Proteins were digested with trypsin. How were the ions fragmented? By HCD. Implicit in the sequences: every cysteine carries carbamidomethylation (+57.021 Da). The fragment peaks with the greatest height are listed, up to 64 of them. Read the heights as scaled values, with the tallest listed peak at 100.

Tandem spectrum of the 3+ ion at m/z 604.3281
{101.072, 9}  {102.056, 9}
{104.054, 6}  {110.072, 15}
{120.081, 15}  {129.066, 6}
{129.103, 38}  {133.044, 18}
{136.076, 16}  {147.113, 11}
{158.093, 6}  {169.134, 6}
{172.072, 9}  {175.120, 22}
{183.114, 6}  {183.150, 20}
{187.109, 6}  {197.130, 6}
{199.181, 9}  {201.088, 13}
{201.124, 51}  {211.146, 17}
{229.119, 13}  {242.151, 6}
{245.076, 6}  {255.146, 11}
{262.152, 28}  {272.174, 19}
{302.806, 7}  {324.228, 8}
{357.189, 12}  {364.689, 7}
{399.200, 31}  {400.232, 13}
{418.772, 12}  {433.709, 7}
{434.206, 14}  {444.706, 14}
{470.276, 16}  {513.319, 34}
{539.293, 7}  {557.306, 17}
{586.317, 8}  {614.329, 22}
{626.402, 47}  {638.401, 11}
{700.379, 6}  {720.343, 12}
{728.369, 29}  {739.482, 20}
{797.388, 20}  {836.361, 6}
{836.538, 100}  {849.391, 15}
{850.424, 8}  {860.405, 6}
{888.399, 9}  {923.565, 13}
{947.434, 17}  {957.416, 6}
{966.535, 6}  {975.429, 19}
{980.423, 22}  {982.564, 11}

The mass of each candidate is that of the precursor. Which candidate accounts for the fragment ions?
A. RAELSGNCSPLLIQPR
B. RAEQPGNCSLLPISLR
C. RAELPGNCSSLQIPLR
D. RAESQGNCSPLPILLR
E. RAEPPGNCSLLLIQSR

Best fit: A
Tally of matched b and y ions: 18 for A, 2 for B, 5 for C, 2 for D and 3 for E.

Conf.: 99%
Explained peaks:
Q immonium	101.072
E immonium	102.056
C(cam) immonium	133.044
y1-NH3	158.093
internal GN	172.072
y1	175.120
internal LS-H2O	183.114
internal PL-CO	183.150
internal AE	201.088
internal LS	201.124
internal PL	211.146
internal IQ	242.151
y2-NH3	255.146
y2	272.174
internal PLL	324.228
b3	357.189
b7++	364.689
y3	400.232
y7++	418.772
b8++	444.706
b4	470.276
y4	513.319
b5-H2O	539.293
b5	557.306
b6	614.329
y5	626.402
a7	700.379
b7	728.369
y6	739.482
y7	836.538
a8	860.405
b8	888.399
y8	923.565
a9	947.434
b9-H2O	957.416
b9	975.429